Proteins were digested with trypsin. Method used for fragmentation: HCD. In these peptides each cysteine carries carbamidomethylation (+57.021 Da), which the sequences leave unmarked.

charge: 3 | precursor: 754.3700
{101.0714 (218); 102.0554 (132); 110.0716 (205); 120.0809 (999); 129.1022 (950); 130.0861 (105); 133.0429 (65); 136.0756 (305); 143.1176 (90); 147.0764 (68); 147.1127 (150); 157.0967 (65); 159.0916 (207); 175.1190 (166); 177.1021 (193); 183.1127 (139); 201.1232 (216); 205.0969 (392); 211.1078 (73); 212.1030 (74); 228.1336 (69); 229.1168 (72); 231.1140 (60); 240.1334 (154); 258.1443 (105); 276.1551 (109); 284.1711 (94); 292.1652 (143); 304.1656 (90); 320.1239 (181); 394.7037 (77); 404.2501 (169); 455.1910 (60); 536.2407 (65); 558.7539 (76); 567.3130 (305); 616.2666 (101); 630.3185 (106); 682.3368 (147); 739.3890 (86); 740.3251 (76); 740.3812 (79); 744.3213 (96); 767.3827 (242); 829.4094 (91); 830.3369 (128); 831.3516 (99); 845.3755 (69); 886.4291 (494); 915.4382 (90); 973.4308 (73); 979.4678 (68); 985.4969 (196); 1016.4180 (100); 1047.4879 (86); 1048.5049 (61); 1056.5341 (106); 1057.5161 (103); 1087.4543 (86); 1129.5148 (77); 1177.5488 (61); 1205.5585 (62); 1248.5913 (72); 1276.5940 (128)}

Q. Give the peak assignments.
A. 147.11 y1, 276.16 y2, 404.25 y3, 567.31 y4, 682.34 y5, 829.41 y6, 886.43 y7, 985.50 y8, 1056.53 y9, 915.44 y16++, 979.47 y17++, 1057.52 y19++, 205.10 b2, 304.17 b3, 1047.49 b9, 1205.56 b11, 1276.59 b12, 129.10 y1-H2O, 130.09 y1-NH3, 258.14 y2-H2O, 1048.50 y19-H2O++, 558.75 b10-H2O++, 177.10 a2, 1248.59 a12, 157.10 int GV, 228.13 int VQ, 292.17 int YK, 320.12 int GFD, 101.07 immonium Q, 102.06 immonium E, 120.08 immonium F, 136.08 immonium Y

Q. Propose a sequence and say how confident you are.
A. FGVQSERQDSAAVGFDYKEK (almost certain, 99%)

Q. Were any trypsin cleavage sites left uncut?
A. Missed sites: 2, after R7 and K18.

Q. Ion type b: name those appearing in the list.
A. b2, b3, b9, b11 and b12.

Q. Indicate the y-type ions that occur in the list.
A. y1, y2, y3, y4, y5, y6, y7, y8, y9, y16, y17 and y19.

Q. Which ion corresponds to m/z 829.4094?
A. m/z 829.4094 represents y6, namely the last 6 residues (FDYKEK), charge 1+.